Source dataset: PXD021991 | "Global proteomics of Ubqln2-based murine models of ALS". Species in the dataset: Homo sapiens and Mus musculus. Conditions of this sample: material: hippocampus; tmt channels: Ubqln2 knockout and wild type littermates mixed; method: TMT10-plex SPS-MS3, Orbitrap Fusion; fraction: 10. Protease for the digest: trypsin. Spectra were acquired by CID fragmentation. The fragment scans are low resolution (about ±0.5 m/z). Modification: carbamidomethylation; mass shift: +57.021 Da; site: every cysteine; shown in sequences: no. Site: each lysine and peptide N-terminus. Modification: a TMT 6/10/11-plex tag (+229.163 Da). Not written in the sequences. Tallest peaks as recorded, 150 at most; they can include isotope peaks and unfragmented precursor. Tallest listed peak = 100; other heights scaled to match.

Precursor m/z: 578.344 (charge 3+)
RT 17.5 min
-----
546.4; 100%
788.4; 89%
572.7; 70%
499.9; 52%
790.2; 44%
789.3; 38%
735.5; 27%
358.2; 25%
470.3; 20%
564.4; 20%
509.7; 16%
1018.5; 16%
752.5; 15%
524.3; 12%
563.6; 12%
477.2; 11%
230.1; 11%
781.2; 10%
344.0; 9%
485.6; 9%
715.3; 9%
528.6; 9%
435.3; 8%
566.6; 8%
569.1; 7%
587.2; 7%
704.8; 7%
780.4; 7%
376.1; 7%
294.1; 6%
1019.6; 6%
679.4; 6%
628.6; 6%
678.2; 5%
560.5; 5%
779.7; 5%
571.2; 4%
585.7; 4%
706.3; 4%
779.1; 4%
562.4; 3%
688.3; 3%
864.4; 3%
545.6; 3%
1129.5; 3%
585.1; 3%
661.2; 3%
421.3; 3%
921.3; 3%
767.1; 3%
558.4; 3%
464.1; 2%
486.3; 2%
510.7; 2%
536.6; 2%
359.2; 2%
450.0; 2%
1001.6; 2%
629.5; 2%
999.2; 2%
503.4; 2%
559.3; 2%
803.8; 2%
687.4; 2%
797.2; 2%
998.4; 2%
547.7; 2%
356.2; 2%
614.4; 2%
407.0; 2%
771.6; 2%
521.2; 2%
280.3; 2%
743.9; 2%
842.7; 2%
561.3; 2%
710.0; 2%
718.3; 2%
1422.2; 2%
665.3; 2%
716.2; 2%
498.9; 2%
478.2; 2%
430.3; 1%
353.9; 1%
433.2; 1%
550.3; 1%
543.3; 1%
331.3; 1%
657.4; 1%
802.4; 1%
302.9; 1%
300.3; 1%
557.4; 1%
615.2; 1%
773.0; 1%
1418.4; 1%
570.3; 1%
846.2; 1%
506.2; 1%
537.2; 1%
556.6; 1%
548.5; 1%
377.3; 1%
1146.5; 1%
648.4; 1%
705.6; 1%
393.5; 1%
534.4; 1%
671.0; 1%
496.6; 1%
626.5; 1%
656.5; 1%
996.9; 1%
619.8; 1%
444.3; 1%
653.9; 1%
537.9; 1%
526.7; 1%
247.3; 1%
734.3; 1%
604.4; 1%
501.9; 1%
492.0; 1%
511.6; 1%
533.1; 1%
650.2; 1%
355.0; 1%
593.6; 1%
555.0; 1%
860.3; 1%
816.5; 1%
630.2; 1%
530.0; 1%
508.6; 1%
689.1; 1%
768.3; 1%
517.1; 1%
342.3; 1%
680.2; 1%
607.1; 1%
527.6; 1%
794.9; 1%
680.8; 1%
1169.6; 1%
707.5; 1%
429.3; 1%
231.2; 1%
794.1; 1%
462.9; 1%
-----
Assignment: KQPGEGNSTK - 99%
Calculated monoisotopic mass: 1732.0088 Da
Matched intensity: 45%
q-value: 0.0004
Source protein: A-kinase anchor protein 7 isoform alpha (Akap7, O55074)
Taxon: Mus musculus
Measured neutral mass: 1732.010 Da
Order not fixed by the main ion series: none
Matched peaks:
477.2: y(2)
564.4: y(3)
678.2: y(4)
735.5: y(5)
864.4: y(6)
921.3: y(7)
1018.5: y(8)
509.7: y(8) 2+
587.2: b(1)
715.3: b(2)
435.3: b(4) 2+
998.4: b(5)
499.9: b(5) 2+
528.6: b(6) 2+
679.4: b(9) 2+
546.4: y(3)-H2O
687.4: a(2)
358.2: y(1)-H2O or b(2) 2+
572.7: p-H2O 3+
478.2: y(2) isotope
716.2: b(2) isotope
1019.6: y(8) isotope